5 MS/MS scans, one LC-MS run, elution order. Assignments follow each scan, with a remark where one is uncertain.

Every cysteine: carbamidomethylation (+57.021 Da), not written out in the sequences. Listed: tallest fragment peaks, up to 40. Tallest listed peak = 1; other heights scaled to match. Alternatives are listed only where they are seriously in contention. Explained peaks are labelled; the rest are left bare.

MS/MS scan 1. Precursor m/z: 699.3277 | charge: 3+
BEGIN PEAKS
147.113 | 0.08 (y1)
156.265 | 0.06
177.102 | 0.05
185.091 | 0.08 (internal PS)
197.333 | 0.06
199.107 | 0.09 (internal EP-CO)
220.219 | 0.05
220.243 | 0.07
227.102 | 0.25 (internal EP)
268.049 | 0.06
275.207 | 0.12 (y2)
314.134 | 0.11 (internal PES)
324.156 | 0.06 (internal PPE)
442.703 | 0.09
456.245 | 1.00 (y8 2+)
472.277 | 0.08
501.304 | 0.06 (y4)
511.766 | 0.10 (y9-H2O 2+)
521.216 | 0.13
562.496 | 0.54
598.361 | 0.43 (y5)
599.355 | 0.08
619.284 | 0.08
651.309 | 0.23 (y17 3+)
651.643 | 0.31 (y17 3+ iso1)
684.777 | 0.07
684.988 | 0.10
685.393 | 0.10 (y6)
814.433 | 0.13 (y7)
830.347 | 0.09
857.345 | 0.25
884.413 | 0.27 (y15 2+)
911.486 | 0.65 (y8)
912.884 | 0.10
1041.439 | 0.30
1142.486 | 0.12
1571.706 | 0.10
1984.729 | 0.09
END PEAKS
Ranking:
* [Carbamyl]-TPSPKEEDEEPESPPEKK: 90%

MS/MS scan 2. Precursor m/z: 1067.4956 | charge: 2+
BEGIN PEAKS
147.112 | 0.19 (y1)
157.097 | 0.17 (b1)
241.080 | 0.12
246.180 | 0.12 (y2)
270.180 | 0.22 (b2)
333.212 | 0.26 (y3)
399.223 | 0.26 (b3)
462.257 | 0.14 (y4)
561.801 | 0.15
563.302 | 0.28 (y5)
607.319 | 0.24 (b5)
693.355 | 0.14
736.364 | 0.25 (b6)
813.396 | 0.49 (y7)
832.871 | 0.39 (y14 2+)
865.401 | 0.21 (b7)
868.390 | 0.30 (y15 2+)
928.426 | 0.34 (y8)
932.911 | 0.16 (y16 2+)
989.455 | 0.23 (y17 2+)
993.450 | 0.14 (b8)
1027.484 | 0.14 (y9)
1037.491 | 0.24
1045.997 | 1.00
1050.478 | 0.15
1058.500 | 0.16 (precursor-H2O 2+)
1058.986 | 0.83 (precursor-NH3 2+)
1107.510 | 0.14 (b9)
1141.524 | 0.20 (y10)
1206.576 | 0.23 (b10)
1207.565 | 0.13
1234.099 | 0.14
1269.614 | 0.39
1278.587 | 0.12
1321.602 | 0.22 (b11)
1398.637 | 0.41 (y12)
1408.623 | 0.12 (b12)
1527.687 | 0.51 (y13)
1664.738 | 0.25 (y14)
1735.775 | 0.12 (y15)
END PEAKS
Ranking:
* [Carbamyl]-LLEAHEEQNVDSYTESVK: 99%

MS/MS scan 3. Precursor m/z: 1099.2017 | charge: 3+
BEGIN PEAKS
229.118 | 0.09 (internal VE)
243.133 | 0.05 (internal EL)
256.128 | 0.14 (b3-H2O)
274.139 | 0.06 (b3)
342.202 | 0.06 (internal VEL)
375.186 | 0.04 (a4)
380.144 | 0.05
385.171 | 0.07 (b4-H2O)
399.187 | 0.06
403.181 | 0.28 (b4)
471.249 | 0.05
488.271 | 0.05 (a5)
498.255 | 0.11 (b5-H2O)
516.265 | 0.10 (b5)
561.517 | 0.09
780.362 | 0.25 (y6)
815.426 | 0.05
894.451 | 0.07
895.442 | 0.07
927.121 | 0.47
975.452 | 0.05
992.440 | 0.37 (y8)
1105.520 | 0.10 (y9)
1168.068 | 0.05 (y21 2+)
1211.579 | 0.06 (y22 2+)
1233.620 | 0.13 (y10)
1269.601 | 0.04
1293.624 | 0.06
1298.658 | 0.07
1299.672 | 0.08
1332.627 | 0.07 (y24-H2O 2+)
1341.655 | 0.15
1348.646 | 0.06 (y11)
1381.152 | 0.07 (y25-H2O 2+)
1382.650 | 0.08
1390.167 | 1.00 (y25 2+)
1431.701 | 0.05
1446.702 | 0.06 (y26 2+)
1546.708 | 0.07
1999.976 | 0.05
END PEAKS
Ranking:
* SSVELPPYSGTVLCGTQAVDKLPDGQEYQR at M+1: 90%

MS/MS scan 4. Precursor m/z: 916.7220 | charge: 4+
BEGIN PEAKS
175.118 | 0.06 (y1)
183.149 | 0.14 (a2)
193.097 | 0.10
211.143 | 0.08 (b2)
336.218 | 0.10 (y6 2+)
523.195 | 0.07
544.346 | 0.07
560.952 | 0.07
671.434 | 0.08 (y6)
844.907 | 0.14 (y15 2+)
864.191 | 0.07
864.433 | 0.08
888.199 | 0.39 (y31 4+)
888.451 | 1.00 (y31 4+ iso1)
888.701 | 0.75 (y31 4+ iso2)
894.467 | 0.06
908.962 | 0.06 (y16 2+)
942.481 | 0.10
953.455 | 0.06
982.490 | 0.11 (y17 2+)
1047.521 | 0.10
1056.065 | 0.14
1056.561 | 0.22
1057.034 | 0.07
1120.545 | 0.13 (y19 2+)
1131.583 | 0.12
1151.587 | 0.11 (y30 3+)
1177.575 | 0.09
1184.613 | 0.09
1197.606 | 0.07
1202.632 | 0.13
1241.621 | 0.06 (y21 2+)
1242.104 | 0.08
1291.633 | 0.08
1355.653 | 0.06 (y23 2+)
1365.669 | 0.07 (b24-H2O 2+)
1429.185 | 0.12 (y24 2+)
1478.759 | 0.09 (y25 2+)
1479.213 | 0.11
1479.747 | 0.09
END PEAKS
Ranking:
* IPPNATLVFEVELFEFKGEDLTEEEDGGIIRR at M+1: 90%

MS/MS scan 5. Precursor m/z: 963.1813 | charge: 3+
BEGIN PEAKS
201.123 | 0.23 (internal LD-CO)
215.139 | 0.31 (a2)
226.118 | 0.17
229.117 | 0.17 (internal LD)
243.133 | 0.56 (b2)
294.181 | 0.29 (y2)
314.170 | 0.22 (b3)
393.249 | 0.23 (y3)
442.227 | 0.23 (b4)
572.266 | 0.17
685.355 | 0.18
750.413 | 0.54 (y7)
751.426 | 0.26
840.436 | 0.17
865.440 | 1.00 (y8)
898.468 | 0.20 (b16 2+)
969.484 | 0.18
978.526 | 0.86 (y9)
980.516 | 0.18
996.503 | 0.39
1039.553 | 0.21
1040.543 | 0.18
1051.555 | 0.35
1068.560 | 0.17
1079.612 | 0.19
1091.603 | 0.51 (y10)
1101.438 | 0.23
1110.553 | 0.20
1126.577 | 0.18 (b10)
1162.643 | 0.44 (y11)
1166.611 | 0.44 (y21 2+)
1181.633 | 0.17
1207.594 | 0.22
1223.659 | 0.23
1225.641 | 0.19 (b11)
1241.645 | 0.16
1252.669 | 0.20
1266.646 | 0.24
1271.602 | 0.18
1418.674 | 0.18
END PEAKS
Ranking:
* LEAQLTENNIVKEELALLDGSNVVFK at M+1: 80%
* LEAQLTEN[Deamidated]NIVKEELALLDGSNVVFK: 5%
* LEAQLTENN[Deamidated]IVKEELALLDGSNVVFK: 5%

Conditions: The material is from Homo sapiens. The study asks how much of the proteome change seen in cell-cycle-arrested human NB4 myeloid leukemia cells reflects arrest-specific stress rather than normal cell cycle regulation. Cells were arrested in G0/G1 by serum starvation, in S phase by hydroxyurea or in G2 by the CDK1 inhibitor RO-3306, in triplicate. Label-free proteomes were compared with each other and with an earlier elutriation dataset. Conditions of this sample: strain: NB4; material: cells; medium: RPMI-1640; method: label-free nanoLC-MS/MS, Q Exactive, Top10 HCD. enzyme=trypsin. The spectra were recorded with HCD fragmentation.